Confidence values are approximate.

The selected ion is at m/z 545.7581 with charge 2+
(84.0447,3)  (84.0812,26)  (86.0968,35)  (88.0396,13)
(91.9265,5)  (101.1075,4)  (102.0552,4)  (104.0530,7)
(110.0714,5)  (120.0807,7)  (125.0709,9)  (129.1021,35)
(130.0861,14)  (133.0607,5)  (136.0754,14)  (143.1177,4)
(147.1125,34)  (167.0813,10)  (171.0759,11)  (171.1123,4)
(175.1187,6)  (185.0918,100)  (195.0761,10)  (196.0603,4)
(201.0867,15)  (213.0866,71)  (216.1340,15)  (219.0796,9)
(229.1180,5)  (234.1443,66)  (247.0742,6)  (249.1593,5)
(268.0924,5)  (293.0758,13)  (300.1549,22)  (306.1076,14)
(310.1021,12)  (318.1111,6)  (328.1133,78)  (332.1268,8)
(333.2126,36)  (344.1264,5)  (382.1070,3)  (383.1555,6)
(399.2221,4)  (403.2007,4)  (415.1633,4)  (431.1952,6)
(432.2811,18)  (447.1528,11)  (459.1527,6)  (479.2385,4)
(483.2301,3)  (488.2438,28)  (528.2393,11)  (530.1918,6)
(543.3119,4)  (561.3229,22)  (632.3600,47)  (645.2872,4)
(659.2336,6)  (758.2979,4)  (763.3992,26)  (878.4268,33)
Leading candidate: DPDMAEVVSK (prob. 0.99)
Molecular formula: C45H75N11O18S; Precursor mass error: +0.4 ppm; Cleavages seen: 9 of 9; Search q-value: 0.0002; From protein: Dihydropteroate synthase (Cthe_2581, A3DIK2); Residues: 247-256; Protein's organism: Acetivibrio thermocellus; Observed mass: 1089.502 Da; Order taken from the database: none
Ions assigned: 185.0918 a2, 328.1133 b3, 213.0866 b2, 234.1443 y2, 632.3600 y6, 333.2126 y3, 129.1021 y1-18, 147.1125 y1, 878.4268 y8, 488.2438 y9^2, 84.0812 imm. K-17, 763.3992 y7, 561.3229 y5, 300.1549 int. AEV, 432.2811 y4, 216.1340 y2-18, 201.0867 int. AE, 130.0861 y1-17, 88.0396 a1, 310.1021 b3-18, 447.1528 int. DMAE, 195.0761 b2-18, 219.0796 int. DM-28, 332.1268 int. MAE, 104.0530 imm. M, 247.0742 int. DM, 318.1111 int. DMA, 659.2336 b6, 530.1918 b5, 431.1952 int. MAEV, 459.1527 b4, 229.1180 int. EV, 344.1264 int. PDM, 543.3119 y5-18, 758.2979 b7, 102.0552 imm. E, 399.2221 int. AEVV, 479.2385 y9-18^2, 415.1633 int. PDMA, 101.1075 imm. K, 84.0447 imm. E-18

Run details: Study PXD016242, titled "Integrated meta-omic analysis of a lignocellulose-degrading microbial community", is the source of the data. Sample conditions: organism: SEM1b microbial consortium (Ruminiclostridium thermocellum, Coprothermobacter proteolyticus, Methanothermobacter thermautotrophicus and others); material: cells from culture; medium: spruce cellulose medium; time: 13 h. The digestion used trypsin. Acquisition: HCD on Q Exactive.